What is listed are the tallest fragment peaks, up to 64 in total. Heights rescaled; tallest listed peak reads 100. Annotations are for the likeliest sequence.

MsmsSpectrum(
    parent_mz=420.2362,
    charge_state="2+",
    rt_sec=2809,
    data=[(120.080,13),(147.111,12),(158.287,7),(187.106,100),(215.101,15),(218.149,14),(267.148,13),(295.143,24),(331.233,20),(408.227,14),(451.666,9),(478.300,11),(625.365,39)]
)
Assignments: 187.11 a(2), 625.37 y(5), 295.14 int(FF), 331.23 y(3), 215.10 b(2), 218.15 y(2), 408.23 int(FFL), 120.08 Imm-F, 267.15 int(FF-CO), 147.11 y(1), 478.30 y(4)
Assignment: DVFFLAK
Est. probability: 0.99
Competing matches: -
Elemental formula: C42H62N8O10
Mass error: -1.2 ppm
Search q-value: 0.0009
Source protein: Transcription enhancer factor-like protein egl-44 (egl-44, Q19849)
Protein's organism: Caenorhabditis elegans
Neutral mass: 838.458 Da

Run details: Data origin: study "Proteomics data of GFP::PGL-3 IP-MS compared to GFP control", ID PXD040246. Taxonomy: Caenorhabditis elegans. Protein digestion was performed with trypsin. MS2 spectra: HCD, acquired on Orbitrap Exploris 480.